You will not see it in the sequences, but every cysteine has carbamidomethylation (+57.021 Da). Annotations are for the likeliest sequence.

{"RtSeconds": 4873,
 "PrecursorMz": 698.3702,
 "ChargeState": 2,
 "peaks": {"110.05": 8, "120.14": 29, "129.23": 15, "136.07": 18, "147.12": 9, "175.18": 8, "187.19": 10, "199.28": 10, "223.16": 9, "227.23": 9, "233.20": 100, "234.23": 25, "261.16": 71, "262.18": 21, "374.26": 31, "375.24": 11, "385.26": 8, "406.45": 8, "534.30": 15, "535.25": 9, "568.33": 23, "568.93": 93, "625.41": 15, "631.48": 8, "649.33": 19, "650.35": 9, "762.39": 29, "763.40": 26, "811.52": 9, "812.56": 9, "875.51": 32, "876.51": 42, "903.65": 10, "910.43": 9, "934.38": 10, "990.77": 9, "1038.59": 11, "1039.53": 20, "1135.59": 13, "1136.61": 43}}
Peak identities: 147.12 y(1) +K, 374.26 y(3) +LN, 534.30 y(4) +C, 649.33 y(5) +D, 762.39 y(6) +I, 875.51 y(7) +I, 1038.59 y(8) +Y, 568.33 y(9)^2+ +P, 631.48 y(5)-H2O, 233.20 a(2), 261.16 y(2) or b(2), 1135.59 y(9) or b(9), 136.07 immonium Y, 375.24 y(3) 13C, 650.35 y(5) 13C
Ranking:
1) FIPYIIDCLNK	99%
Modified residues: only the fixed ones
Elemental formula: C66H102N14O17S
Theoretical neutral mass: 1394.7268 Da
Explained intensity: 46%
Bonds covered: 8 of 10
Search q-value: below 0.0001
Neutral mass: 1394.726 Da
Residues whose order the peaks leave open: F1-I2, L9-N10

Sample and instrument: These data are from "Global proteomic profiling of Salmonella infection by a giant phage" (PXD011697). Derived from Salmonella phage SPN3US. Experimental condition: material: cells; medium: M9CA medium with glucose. Enzyme used for proteolysis: trypsin. The spectra were recorded on Orbitrap Fusion Lumos. Fragment masses are of low resolution, good to about 0.5 m/z.